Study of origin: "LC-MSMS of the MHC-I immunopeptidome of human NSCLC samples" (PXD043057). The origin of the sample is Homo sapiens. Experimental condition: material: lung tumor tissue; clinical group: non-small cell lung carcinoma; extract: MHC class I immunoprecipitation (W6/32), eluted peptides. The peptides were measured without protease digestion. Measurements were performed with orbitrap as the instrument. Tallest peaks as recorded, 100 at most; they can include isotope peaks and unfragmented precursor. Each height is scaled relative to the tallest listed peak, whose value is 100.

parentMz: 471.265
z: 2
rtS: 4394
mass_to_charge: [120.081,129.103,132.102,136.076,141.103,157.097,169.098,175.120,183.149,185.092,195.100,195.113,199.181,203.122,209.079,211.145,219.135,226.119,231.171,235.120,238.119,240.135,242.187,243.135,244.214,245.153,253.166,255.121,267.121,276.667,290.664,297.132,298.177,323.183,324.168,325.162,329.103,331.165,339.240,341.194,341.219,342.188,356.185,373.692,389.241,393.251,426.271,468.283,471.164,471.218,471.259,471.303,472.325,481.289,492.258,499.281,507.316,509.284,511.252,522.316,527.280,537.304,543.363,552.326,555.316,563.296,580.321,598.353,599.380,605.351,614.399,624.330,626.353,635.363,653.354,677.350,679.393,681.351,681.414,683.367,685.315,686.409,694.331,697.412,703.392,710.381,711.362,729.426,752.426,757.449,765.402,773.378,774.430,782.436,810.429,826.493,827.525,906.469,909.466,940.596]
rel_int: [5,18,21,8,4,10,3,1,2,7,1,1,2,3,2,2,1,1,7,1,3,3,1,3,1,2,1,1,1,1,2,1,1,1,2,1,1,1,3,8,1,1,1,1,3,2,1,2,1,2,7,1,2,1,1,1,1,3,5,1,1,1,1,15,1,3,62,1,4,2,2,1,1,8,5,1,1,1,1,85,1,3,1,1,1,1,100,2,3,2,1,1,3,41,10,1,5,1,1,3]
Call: SPRPAAMVL (99%)
Chemical formula: C41H72N12O11S
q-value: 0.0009
Protein match: Netrin-4 (NTN4, Q9HB63)
Precursor neutral mass: 940.515 Da
Order not fixed by the main ion series: S1-P2, P4-A5
What each peak is: [(132.102, "y1"), (141.103, "int PA-CO"), (157.097, "a2"), (169.098, "int PA"), (185.092, "b2"), (231.171, "y2"), (240.135, "int PAA"), (290.664, "b6++"), (323.183, "b3-H2O"), (324.168, "b3-NH3"), (341.194, "b3"), (356.185, "b7++"), (481.289, "a5"), (492.258, "b5-NH3"), (509.284, "b5"), (552.326, "a6"), (563.296, "b6-NH3"), (580.321, "b6"), (624.330, "int PRPAAM"), (683.367, "a7"), (694.331, "b7-NH3"), (711.362, "b7"), (782.436, "a8"), (810.429, "b8")]